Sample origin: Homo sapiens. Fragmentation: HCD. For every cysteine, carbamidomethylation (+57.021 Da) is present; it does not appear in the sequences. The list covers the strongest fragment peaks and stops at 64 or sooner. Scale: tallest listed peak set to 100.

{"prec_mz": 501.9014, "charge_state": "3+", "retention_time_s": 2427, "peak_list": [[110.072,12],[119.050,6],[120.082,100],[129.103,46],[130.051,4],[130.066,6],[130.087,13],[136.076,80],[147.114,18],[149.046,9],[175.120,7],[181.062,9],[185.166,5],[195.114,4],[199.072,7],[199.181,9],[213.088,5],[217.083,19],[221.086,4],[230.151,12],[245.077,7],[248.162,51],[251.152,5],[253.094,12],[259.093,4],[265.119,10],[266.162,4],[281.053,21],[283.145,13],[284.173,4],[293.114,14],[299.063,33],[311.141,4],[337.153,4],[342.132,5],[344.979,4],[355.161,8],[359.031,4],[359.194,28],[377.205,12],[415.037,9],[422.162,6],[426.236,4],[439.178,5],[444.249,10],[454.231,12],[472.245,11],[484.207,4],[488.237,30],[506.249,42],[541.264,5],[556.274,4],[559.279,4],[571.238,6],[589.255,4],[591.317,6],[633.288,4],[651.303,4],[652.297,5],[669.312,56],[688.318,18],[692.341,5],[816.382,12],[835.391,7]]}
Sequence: DTRVSEFYEETK - strong, 90%
PTMs: none; Chemical formula: C65H98N16O25; Calculated mass: 1502.6889 Da; Intensity explained: 65%; Bond coverage: 7 of 11; Protein: Probable bifunctional dTTP/UTP pyrophosphatase/methyltransferase protein (ASMTL, O95671); Organism: Homo sapiens; Residues the ladder does not order: D1-T2, R3-E6
Annotation:
y(1) +K	147.114
y(2) +T	248.162
y(3) +E	377.205
y(4) +E	506.249
y(5) +Y	669.312
y(6) +F	816.382
b(2) +DT	217.083
b(7)	835.391
y(1)-H2O	129.103
y(1)-NH3	130.087
y(2)-H2O	230.151
y(3)-H2O	359.194
y(4)-H2O	488.237
y(5)-H2O	651.303
b(2)-H2O	199.072
int. EE	259.093
int. YE-CO	265.119
int. FY-CO	283.145
int. YE	293.114
int. FY	311.141
imm(F)	120.082
imm(Y)	136.076